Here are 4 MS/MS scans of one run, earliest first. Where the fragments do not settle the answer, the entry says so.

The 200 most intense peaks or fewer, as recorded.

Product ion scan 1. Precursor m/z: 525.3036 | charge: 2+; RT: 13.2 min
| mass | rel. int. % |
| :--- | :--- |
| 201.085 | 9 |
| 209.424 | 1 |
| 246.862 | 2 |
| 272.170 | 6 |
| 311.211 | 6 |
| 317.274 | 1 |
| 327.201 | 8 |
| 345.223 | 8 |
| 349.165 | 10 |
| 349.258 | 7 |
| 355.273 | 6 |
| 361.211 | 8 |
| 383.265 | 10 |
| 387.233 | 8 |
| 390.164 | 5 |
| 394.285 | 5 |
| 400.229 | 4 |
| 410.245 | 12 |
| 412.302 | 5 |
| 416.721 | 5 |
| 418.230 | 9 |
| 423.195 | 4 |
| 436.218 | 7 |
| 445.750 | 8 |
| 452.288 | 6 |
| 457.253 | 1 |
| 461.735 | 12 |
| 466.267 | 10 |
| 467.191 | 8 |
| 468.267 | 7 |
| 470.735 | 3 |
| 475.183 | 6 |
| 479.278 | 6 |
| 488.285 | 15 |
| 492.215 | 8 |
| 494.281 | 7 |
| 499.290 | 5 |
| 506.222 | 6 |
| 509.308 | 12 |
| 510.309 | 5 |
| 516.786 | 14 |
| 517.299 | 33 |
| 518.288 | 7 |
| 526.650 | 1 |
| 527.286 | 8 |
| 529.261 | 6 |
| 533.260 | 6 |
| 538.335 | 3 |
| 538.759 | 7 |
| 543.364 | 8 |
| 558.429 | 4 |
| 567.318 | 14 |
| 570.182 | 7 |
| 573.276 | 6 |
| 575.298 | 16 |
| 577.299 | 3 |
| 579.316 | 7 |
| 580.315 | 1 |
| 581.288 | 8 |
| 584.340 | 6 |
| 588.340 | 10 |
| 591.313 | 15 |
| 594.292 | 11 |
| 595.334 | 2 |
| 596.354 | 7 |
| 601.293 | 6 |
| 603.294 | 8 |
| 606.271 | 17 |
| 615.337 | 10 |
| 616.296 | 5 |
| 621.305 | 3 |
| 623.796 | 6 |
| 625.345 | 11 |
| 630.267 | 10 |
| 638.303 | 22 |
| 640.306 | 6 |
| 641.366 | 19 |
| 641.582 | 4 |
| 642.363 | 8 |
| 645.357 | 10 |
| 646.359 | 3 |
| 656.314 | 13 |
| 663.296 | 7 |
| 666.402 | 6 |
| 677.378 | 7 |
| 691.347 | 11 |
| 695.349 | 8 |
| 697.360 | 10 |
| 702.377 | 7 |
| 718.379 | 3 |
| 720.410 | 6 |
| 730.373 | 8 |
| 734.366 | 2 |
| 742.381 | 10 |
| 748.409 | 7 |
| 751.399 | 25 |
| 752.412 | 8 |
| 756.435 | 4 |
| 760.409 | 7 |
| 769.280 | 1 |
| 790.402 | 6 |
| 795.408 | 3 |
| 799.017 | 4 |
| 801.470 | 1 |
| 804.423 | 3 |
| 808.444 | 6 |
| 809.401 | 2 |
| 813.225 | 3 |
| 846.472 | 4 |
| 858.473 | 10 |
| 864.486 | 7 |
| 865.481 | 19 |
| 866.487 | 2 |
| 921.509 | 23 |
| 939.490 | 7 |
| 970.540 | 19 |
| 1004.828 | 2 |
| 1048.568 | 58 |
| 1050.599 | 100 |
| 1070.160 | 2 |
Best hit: KLINDYVK[+57.0215] 0.30
Assignments:
- 355.273: b3
- 452.288: b4-NH3
- 466.267: y3
- 516.786: prec-NH3++
- 567.318: b5-NH3
- 581.288: y4
- 584.340: b5
- 695.349: y5
- 730.373: b6-NH3
- 790.402: y6-H2O
- 846.472: b7
- 921.509: y7

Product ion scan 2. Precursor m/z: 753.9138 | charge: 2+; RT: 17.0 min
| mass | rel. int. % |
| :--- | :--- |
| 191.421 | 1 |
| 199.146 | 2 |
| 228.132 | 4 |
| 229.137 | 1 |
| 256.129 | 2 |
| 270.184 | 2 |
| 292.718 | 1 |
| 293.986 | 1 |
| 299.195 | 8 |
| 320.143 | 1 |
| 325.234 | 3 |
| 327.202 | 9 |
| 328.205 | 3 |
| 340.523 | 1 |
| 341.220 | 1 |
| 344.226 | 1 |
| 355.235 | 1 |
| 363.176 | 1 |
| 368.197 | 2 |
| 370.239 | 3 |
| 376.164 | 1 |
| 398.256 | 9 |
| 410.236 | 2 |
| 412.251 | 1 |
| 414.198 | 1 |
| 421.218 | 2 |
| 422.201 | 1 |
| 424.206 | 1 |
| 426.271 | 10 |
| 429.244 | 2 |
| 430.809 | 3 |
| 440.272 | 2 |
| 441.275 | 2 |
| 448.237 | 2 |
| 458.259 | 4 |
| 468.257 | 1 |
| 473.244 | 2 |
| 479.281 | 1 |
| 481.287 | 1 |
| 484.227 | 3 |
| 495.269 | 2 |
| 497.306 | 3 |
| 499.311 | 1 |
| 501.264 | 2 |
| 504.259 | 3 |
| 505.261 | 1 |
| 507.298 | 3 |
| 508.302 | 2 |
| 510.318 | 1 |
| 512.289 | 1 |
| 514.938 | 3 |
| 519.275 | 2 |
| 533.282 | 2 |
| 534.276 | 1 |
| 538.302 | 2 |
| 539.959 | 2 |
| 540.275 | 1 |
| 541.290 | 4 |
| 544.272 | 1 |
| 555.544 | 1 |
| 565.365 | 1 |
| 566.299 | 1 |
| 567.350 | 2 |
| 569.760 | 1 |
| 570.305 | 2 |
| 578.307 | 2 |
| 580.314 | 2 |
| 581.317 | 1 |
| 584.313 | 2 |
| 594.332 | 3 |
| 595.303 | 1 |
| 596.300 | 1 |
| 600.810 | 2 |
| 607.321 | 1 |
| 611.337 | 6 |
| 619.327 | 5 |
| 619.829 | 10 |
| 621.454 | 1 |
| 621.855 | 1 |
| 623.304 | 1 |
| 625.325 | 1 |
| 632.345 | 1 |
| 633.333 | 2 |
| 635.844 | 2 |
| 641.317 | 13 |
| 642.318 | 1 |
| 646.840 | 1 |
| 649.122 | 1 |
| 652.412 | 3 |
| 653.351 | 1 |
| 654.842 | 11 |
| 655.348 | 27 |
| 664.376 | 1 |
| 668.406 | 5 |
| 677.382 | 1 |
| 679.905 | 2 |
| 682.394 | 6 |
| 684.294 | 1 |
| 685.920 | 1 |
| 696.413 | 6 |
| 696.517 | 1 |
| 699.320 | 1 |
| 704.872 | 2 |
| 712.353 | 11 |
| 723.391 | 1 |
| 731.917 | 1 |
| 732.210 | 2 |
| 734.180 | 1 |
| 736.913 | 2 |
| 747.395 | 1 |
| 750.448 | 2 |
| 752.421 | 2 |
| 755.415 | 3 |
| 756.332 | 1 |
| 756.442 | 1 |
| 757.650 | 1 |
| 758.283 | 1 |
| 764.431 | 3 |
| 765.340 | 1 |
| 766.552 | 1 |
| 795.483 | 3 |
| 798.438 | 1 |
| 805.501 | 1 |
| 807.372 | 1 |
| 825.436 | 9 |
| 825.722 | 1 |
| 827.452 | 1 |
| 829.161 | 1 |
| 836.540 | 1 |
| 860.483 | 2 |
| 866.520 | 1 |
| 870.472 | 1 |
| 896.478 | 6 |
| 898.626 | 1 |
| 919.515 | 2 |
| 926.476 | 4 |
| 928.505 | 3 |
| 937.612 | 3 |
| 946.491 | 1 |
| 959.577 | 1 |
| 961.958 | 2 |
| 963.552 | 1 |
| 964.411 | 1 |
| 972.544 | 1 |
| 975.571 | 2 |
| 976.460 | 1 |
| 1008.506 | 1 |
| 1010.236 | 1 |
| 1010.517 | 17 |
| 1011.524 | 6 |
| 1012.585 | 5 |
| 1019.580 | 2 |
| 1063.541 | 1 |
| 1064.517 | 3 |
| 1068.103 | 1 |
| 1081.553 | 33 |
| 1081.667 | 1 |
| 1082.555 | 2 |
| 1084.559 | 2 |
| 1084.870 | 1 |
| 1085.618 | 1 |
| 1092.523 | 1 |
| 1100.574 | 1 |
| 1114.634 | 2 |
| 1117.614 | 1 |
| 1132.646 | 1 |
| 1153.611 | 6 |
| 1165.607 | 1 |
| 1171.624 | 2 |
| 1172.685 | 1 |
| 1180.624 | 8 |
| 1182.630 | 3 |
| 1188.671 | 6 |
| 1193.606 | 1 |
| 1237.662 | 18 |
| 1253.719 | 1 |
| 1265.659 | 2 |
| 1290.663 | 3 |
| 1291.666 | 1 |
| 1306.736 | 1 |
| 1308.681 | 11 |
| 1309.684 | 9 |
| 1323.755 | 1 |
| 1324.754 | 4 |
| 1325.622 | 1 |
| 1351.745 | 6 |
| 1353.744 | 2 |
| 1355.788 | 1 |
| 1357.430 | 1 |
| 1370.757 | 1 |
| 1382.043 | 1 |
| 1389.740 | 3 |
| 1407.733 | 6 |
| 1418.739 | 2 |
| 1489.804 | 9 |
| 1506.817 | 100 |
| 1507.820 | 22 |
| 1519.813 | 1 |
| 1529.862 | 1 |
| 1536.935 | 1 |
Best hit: VVAGVANALAHK[+57.0215]YH 0.65; alternatively VVAGVANALAH[+57.0215]KYH 0.05
Too few site-determining ions to place the modification firmly.
Assignments (top candidate):
- 199.146: b2
- 270.184: b3
- 327.202: b4
- 328.205: b4 isotope
- 426.271: b5
- 497.306: b6
- 504.259: y3
- 505.261: y3 isotope
- 541.290: y9++
- 594.332: b7-NH3
- 619.327: y11++
- 623.304: y4-H2O
- 641.317: y4
- 642.318: y4 isotope
- 654.842: y12++
- 664.376: b8-H2O
- 682.394: b8
- 712.353: y5
- 795.483: b9
- 825.436: y6
- 866.520: b10
- 896.478: y7
- 1010.517: y8
- 1011.524: y8 isotope
- 1064.517: y9-NH3
- 1081.553: y9
- 1082.555: y9 isotope
- 1180.624: y10
- 1188.671: b12
- 1237.662: y11
- 1308.681: y12
- 1309.684: y12 isotope
- 1323.755: a13
- 1351.745: b13
- 1407.733: y13
- 1506.817: prec
- 1507.820: prec isotope

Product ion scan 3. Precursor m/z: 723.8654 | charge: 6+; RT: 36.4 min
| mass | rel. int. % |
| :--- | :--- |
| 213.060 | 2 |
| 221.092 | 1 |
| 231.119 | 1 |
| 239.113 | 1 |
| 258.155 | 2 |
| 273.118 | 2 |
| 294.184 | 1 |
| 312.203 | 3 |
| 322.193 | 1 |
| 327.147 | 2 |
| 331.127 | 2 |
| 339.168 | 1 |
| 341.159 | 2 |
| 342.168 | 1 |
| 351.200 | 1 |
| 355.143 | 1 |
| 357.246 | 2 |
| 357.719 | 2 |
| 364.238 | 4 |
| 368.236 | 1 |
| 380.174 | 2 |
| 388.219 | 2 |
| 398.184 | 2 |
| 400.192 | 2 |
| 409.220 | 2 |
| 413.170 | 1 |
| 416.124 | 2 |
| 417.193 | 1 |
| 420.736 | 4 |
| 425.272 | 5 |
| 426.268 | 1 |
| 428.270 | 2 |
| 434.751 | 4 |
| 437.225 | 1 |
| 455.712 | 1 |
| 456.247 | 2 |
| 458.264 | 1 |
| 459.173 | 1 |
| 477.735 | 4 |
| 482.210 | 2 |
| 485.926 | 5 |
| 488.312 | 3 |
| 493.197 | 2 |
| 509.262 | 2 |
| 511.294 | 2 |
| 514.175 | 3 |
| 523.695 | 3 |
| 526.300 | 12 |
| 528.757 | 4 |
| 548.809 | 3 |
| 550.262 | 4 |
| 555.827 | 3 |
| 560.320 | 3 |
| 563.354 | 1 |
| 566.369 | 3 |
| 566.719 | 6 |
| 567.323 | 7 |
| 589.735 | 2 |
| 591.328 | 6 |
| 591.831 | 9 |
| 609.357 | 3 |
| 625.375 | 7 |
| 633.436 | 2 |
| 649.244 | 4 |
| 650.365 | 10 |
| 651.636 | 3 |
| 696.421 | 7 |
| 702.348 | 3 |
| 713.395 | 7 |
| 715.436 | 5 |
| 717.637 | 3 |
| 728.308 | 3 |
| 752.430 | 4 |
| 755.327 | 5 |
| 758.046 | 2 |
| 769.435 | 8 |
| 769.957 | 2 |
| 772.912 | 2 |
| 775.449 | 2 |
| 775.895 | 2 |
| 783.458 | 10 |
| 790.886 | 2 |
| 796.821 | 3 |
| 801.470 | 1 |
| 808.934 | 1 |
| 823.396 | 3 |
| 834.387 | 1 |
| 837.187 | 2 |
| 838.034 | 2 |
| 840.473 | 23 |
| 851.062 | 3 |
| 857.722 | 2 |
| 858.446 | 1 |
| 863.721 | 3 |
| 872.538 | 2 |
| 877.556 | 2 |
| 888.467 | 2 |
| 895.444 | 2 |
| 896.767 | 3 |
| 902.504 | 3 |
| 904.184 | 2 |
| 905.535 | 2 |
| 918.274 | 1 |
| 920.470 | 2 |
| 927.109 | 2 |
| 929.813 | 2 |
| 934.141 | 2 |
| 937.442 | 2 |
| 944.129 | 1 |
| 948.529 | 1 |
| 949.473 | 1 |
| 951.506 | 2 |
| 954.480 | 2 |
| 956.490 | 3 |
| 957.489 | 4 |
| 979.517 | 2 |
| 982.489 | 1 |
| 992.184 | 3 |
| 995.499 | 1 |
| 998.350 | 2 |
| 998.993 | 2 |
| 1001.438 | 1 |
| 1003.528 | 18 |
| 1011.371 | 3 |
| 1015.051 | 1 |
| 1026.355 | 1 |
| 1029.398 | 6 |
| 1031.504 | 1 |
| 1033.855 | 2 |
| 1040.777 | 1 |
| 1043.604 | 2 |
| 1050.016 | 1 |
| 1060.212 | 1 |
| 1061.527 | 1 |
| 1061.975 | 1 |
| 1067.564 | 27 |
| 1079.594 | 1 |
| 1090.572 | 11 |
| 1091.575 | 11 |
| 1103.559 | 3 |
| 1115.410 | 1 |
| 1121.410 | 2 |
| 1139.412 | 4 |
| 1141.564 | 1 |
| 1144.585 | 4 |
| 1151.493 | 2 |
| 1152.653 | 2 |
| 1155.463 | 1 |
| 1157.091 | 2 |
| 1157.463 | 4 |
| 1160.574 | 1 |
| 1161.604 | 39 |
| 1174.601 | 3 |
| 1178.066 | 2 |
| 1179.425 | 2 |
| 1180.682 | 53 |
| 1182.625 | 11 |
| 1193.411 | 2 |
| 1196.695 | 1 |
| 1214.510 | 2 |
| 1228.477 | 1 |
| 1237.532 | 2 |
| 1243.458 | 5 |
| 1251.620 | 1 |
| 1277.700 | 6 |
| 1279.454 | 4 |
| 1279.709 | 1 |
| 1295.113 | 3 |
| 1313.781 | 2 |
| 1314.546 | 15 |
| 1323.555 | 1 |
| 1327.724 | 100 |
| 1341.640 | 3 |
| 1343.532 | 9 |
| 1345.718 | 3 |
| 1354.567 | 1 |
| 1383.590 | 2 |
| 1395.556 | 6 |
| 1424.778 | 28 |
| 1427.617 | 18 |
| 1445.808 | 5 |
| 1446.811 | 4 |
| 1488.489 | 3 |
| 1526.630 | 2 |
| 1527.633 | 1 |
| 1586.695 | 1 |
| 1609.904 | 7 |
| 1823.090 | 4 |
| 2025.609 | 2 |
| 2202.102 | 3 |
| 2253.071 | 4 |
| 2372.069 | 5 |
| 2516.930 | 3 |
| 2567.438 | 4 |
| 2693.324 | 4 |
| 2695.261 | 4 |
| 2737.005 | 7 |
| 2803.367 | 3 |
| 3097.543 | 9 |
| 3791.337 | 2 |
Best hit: LLHYRPSAELFPIIVSQ[+0.9840]DC[+57.0215]GHEETAQAIASYGSAVTHIR 0.60; alternatively LLHYRPSAELFPIIVSQDC[+57.0215]GHEETAQ[+0.9840]AIASYGSAVTHIR 0.10; alternatively LLHYRPSAELFPIIVSQDC[+57.0215]GHEETAQAIASYGSAVTHIR with an M+1 precursor 0.10
Assignments (top candidate):
- 221.092: internal YG
- 239.113: internal TH
- 364.238: b3
- 409.220: internal AVTH
- 420.736: y8++
- 425.272: y3
- 526.300: y4
- 625.375: y5
- 696.421: y6
- 769.435: b13++
- 772.912: y15++
- 783.458: y7
- 840.473: y8
- 863.721: y24+++
- 896.767: y25+++
- 1003.528: y9
- 1067.564: b9
- 1090.572: y10
- 1091.575: y10 isotope
- 1144.585: y11-NH3
- 1161.604: y11
- 1178.066: y22-H2O++
- 1295.113: y24++
- 1327.724: b11
- 1345.718: y13
- 1424.778: b12
- 2693.324: b23

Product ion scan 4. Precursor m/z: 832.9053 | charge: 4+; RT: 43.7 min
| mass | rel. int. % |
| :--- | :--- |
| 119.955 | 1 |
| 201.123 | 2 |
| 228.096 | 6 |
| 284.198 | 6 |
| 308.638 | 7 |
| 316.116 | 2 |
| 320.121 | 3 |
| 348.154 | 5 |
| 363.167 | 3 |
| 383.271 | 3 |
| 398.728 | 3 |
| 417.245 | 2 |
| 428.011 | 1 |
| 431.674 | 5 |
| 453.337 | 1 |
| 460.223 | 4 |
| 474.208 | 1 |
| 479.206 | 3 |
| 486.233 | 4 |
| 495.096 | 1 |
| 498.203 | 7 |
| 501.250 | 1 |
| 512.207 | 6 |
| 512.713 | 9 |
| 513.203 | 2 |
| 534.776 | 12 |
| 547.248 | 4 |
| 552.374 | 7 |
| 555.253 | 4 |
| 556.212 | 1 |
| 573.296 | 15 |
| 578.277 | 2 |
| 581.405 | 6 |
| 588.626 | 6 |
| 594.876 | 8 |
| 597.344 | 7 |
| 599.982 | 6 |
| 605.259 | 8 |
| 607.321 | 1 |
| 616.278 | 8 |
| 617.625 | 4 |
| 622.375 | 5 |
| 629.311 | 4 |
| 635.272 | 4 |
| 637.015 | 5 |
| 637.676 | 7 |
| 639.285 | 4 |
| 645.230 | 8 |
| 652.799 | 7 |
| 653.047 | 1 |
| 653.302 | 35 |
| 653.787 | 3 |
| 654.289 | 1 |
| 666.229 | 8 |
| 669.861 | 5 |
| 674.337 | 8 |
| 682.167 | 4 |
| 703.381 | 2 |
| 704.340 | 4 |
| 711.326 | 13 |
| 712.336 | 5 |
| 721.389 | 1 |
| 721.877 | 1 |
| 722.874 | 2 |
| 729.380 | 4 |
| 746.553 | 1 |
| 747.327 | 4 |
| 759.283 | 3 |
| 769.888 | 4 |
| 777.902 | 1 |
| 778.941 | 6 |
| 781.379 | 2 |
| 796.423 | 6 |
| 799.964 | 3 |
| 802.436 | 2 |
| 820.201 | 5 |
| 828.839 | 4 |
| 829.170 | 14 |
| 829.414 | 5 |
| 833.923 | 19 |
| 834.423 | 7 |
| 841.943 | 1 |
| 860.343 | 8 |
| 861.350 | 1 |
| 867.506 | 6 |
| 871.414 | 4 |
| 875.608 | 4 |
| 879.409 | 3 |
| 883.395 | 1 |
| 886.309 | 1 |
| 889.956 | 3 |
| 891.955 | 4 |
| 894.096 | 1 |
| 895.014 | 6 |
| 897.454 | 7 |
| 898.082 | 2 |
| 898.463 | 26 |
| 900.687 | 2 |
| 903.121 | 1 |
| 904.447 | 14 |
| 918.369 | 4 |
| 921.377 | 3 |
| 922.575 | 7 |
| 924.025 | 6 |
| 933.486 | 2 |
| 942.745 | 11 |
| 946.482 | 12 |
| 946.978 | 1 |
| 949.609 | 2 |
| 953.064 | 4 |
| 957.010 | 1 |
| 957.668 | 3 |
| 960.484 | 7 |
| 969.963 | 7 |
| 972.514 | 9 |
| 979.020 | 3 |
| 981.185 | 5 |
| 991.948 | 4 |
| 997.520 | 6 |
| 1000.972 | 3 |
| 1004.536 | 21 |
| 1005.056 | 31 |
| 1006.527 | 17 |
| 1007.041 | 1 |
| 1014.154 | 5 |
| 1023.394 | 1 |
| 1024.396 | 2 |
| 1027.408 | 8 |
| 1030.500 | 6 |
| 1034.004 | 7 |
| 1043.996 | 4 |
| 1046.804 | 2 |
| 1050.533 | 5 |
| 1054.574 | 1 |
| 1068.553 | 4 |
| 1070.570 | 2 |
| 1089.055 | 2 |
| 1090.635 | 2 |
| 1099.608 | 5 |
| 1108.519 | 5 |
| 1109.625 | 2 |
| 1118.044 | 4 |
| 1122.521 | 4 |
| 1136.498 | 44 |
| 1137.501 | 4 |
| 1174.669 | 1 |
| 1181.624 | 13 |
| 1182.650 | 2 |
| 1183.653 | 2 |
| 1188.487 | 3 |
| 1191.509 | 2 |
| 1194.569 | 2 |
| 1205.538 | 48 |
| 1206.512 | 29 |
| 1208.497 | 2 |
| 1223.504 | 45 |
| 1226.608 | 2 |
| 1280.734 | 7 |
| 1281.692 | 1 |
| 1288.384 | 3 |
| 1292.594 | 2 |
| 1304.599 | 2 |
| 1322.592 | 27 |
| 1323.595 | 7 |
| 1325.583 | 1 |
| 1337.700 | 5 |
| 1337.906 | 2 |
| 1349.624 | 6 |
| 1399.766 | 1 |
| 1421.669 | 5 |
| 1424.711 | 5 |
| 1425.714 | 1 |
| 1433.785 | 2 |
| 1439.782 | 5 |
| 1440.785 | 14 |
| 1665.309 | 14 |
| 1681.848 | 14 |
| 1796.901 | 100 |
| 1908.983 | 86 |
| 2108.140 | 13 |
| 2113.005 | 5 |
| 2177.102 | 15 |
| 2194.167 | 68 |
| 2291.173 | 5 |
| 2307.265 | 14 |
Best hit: no confident match

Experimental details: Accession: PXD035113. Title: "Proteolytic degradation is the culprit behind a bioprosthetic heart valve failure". Organism of origin: Homo sapiens. Digestion: trypsin. MS instrument: maXis.